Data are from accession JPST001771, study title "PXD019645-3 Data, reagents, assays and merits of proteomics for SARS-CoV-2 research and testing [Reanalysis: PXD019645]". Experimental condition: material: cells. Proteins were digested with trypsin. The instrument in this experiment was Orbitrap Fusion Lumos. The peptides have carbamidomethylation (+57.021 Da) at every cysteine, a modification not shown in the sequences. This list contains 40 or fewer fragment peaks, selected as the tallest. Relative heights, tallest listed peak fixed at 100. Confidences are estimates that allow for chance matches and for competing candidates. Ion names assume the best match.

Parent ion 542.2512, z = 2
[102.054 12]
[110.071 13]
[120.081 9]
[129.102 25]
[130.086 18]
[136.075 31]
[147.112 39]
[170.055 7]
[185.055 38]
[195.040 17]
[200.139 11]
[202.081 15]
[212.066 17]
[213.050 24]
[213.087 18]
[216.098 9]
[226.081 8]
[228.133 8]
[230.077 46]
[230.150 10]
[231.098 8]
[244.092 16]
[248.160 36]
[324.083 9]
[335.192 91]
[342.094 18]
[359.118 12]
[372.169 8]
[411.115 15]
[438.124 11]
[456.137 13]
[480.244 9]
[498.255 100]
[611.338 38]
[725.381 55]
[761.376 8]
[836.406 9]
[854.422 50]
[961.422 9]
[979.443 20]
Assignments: 147.112 y1 +K, 248.160 y2 +T, 335.192 y3 +S, 498.255 y4 +Y, 611.338 y5 +I, 725.381 y6 +N, 854.422 y7 +E, 230.077 b2 +DN, 359.118 b3 +E, 129.102 y1-H2O, 130.086 y1-NH3, 230.150 y2-H2O, 480.244 y4-H2O, 836.406 y7-H2O, 212.066 b2-H2O, 213.050 b2-NH3, 342.094 b3-NH3, 456.137 b4-NH3, 202.081 a2, 200.139 int(NI-CO), 216.098 int(NE-CO), 226.081 int(NE-H2O), 228.133 int(NI), 244.092 int(NE), 102.054 Imm-E, 136.075 Imm-Y
Potential peptides:
- DNENIYSTK 99%
Modifications: none
Chemical formula: C45H70N12O19
Calculated monoisotopic mass: 1082.4880 Da
Error: -0.2 ppm
Intensity explained: 79%
Neutral mass: 1082.488 Da
Order not fixed by the main ion series: D1-N2